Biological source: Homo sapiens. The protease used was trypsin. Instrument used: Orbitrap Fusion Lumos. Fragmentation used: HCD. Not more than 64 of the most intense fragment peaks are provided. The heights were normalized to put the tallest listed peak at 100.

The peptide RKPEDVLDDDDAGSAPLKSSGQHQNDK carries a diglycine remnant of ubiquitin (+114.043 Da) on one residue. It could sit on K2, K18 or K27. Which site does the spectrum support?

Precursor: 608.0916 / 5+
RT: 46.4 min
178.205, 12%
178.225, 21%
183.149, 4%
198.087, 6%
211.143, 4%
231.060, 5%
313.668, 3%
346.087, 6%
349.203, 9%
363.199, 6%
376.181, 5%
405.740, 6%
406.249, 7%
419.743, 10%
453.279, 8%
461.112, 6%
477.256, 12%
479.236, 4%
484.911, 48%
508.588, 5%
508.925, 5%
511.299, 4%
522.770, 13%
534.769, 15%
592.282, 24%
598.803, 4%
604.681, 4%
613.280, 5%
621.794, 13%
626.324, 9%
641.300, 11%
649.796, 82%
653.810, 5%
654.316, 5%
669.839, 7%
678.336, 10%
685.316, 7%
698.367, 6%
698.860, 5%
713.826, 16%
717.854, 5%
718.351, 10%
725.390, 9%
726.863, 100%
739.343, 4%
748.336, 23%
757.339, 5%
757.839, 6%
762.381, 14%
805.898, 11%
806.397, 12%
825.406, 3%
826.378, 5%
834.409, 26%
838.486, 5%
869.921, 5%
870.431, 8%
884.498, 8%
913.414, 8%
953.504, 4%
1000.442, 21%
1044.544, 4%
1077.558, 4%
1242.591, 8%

Modification at K18 explains y5 at 641.300, y8 at 913.414 and y9 at 1000.442; modification at K27 does not. For y12(3+) at 484.911, b11(2+) at 649.796 and y12(2+) at 726.863, K18 gives a match and placement on K2 gives none. Modification site K18, peptide RKPEDVLDDDDAGSAPLK(gg)SSGQHQNDK.

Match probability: 99%
Ions assigned: 183.149 = int. PL-CO, 211.143 = int. PL, 231.060 = int. DD, 313.668 = b5(2+), 346.087 = int. DDD, 363.199 = b6(2+), 376.181 = y3, 419.743 = b7(2+), 453.279 = int. PLK(gg), 461.112 = int. DDDD, 477.256 = b8(2+), 484.911 = y12(3+), 508.588 = y13(3+), 508.925 = y13(3+) M+1, 511.299 = b4, 534.769 = b9(2+), 592.282 = b10(2+), 604.681 = precursor-NH3(5+), 613.280 = y10-NH3(2+), 621.794 = y10(2+), 626.324 = b5, 641.300 = y5, 649.796 = b11(2+), 678.336 = y11(2+), 685.316 = b12(2+), 713.826 = b13(2+), 717.854 = y12-H2O(2+), 718.351 = y12-NH3(2+), 725.390 = b6, 726.863 = y12(2+), 748.336 = b14-H2O(2+), 757.339 = b14(2+), 757.839 = b14(2+) M+1, 762.381 = y13(2+), 805.898 = y14(2+), 806.397 = y14(2+) M+1, 825.406 = y15-H2O(2+), 826.378 = y7, 834.409 = y15(2+), 869.921 = y16(2+), 870.431 = y16(2+) M+1, 913.414 = y8, 953.504 = b8, 1000.442 = y9, 1242.591 = y10